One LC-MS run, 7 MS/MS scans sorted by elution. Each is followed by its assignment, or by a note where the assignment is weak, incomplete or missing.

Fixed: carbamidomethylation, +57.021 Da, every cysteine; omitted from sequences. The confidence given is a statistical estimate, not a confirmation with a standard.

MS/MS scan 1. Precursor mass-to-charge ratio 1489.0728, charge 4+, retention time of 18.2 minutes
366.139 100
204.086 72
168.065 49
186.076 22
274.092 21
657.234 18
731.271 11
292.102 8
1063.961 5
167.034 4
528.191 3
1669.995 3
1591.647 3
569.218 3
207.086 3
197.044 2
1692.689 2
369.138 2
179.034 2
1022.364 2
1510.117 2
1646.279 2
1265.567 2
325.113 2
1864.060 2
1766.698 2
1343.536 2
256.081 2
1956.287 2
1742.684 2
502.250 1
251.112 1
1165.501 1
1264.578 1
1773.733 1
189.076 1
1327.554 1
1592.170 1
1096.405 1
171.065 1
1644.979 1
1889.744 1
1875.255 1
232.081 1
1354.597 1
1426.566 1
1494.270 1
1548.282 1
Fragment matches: no assignments
Hits: unidentified

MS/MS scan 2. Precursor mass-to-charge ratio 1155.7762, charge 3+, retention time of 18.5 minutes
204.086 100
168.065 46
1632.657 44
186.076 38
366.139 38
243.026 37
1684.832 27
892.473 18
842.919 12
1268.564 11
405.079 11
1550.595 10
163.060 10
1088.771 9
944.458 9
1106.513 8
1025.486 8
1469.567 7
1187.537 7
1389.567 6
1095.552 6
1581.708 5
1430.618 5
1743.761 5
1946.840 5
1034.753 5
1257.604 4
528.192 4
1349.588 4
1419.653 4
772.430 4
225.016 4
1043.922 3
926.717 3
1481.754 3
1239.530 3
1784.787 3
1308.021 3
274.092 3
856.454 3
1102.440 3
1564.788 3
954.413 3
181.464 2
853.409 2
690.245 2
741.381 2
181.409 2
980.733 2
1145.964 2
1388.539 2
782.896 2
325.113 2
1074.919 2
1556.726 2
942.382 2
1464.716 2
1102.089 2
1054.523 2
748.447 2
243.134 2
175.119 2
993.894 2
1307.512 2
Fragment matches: ox HexNAc-2H2O at 168.065, y1 at 175.119, ox HexNAc-H2O at 186.076, ox HexNAc at 204.086, ox HexHexNAc at 366.139, ox Hex2HexNAc at 528.192, y7 at 853.409, Y0(2+) at 942.382, Y1(2+) at 1043.922, y10 at 1239.530, Y4(2+) at 1307.512, Y4(2+) M+1 at 1308.021, Y5(2+) at 1388.539
Hits:
- GPNCSEPECPGNCHLR plus an N-glycan near 1582 Da; its composition is open, 90%

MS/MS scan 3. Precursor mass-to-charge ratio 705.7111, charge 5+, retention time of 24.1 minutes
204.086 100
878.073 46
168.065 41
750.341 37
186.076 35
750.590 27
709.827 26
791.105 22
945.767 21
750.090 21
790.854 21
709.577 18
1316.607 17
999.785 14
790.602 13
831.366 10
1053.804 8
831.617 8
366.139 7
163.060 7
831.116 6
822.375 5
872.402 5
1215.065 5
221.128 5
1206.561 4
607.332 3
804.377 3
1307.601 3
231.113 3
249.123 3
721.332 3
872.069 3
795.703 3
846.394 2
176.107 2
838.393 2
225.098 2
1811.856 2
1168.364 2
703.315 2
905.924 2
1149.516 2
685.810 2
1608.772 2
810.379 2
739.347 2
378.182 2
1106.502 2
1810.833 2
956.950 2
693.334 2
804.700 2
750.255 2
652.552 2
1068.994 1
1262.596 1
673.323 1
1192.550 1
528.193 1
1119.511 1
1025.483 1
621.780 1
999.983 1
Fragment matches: ox HexNAc-2H2O at 168.065, ox HexNAc-H2O at 186.076, ox HexNAc at 204.086, a2 at 221.128, int. SH at 225.098, b2-H2O at 231.113, b2 at 249.123, ox HexHexNAc at 366.139, b3-H2O at 378.182, ox Hex2HexNAc at 528.193, b11(2+) at 621.780, y6 at 673.323, b12(2+) at 685.810, a6 at 693.334, b6-H2O at 703.315, Y2(4+) at 709.577, Y2(4+) M+1 at 709.827, b6 at 721.332, Y3(4+) at 750.090, Y3(4+) M+1 at 750.341, Y3(4+) M+2 at 750.590, Y4(4+) at 790.602, Y4(4+) M+1 at 790.854, Y4(4+) M+2 at 791.105, y14(2+) at 804.377, Y0(3+) at 810.379, b7 at 822.375, Y5(4+) at 831.116, Y5(4+) M+1 at 831.366, Y5(4+) M+2 at 831.617, y15-NH3(2+) at 846.394, Y1(3+) at 878.073, Y2(3+) at 945.767, Y3(3+) at 999.785, Y4(3+) at 1053.804, Y0(2+) at 1215.065, y11-NH3 at 1307.601, Y1(2+) at 1316.607
Hits:
- FTFTSHTPGEHQICLHSN(+1095.40)STK, 90%
Modified residues: an N-glycan of composition HexNAc3Hex3 on N18 | Residues whose order the peaks leave open: F1-T2, F3-H6, P8-H11, I13-L15, H16-K21

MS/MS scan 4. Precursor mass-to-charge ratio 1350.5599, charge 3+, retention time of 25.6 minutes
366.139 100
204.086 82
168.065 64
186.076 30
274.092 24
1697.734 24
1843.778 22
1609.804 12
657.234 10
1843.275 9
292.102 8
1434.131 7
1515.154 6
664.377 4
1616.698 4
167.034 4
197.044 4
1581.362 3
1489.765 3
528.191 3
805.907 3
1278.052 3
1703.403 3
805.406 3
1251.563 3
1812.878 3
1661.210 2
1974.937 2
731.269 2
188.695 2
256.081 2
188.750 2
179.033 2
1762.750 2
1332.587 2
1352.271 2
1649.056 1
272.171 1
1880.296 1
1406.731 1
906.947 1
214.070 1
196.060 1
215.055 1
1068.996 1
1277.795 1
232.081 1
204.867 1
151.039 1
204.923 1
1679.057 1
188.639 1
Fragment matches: no assignments
Hits: unknown

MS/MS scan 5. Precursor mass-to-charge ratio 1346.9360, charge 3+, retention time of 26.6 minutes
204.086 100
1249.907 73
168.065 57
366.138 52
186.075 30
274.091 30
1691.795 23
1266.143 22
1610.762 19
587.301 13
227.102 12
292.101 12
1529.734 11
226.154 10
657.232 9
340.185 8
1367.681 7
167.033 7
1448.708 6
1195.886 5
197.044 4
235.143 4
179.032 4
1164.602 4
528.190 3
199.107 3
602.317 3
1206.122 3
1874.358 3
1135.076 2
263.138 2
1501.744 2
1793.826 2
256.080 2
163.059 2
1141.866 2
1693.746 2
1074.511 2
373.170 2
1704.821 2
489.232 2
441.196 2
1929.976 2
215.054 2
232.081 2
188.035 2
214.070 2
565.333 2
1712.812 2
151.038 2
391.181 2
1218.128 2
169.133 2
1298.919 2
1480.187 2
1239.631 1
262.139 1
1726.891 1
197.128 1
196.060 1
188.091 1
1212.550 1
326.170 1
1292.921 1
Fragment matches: ox HexNAc-2H2O at 168.065, int. PV-CO at 169.133, ox HexNAc-H2O at 186.075, int. PV at 197.128, int. PE-CO at 199.107, ox HexNAc at 204.086, int. PK at 226.154, int. PE at 227.102, a2 at 235.143, y2 at 262.139, b2 at 263.138, ox NeuAc-H2O at 274.091, ox NeuAc at 292.101, int. PVE at 326.170, int. PEL at 340.185, ox HexHexNAc at 366.138, y3-H2O at 373.170, y3 at 391.181, int. PVED at 441.196, b4 at 489.232, ox Hex2HexNAc at 528.190, int. PELPK at 565.333, y5 at 587.301, b5 at 602.317, ox HexHexNAcNeuAc at 657.232, Y0(2+) at 1164.602, Y1(2+) at 1266.143, Y2(2+) at 1367.681, Y3(2+) at 1448.708, y14 at 1501.744, Y4(2+) at 1529.734, Y5(2+) at 1610.762, y16 at 1726.891
Hits:
- VYPELPKPSISSN(+1710.60)NSKPVEDK, 90%
Modified residues: an N-glycan of composition HexNAc3Hex5NeuAc1 on N13 | Residues whose order the peaks leave open: V1-Y2, P3-E4, P6-K7, P8-K16, P17-V18, D20-K21

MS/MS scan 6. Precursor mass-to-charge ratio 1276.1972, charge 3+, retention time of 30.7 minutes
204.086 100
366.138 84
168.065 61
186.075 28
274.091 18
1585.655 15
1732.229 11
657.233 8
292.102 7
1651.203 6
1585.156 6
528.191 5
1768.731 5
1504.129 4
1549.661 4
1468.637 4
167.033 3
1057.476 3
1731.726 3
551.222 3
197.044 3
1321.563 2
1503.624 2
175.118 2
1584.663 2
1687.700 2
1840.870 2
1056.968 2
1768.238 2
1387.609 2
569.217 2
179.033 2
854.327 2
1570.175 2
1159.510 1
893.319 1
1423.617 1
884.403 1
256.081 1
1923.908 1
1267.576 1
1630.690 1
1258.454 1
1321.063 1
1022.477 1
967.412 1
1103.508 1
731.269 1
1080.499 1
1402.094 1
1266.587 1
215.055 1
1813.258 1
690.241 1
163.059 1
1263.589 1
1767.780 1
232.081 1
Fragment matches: ox HexNAc-2H2O at 168.065, y1 at 175.118, ox HexNAc-H2O at 186.075, ox HexNAc at 204.086, ox NeuAc-H2O at 274.091, ox NeuAc at 292.102, ox HexHexNAc at 366.138, ox Hex2HexNAc at 528.191, y4 at 551.222, ox HexHexNAcNeuAc at 657.233, y7 at 854.327, y8 at 967.412, Y1(2+) at 1022.477, y9 at 1080.499, Y0 at 1840.870
Hits:
- YLPVNSSLLTSDCSER with an N-glycan of about 1986 Da, composition not settled, 90%

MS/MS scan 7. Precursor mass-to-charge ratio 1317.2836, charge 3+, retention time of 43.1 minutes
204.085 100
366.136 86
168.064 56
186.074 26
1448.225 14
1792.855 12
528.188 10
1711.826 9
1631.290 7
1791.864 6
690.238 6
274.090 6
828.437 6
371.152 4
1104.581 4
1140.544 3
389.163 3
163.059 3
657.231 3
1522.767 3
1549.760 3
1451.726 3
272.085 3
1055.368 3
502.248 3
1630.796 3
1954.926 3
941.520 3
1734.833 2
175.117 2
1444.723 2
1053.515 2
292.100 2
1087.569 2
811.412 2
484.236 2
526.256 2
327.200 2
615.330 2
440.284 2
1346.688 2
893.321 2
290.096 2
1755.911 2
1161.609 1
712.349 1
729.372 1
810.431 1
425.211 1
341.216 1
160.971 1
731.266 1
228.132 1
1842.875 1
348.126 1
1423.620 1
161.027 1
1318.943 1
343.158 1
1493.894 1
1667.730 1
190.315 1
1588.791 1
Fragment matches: ox HexNAc-2H2O at 168.064, y1 at 175.117, ox HexNAc-H2O at 186.074, ox HexNAc at 204.085, int. LN at 228.132, b3-H2O at 272.085, b3 at 290.096, int. LNV at 327.200, int. ILN at 341.216, ox HexHexNAc at 366.136, b4-H2O at 371.152, b4 at 389.163, y3 at 425.211, int. VILN at 440.284, b5-H2O at 484.236, b5 at 502.248, y4 at 526.256, ox Hex2HexNAc at 528.188, b6 at 615.330, b7-NH3 at 712.349, b7 at 729.372, b8-H2O at 810.431, b8-NH3 at 811.412, b8 at 828.437, b9 at 941.520, b10-NH3 at 1087.569, b10 at 1104.581, b11 at 1161.609, Y0(2+) at 1346.688, b14 at 1444.723, Y1(2+) at 1448.225, Y2(2+) at 1549.760, y15 at 1588.791, Y3(2+) at 1630.796, Y3(2+) M+1 at 1631.290, Y4(2+) at 1711.826, y16-NH3 at 1734.833, b17 at 1755.911, Y5(2+) at 1792.855
Hits:
- SDSVILNVLYGPDAPTISPLNTSYR, glycosylated (about 1257 Da of glycan, composition uncertain), 90%

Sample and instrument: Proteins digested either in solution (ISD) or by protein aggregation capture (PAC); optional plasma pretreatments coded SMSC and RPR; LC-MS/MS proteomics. Protein cleavage by trypsin. Frag. method: HCD.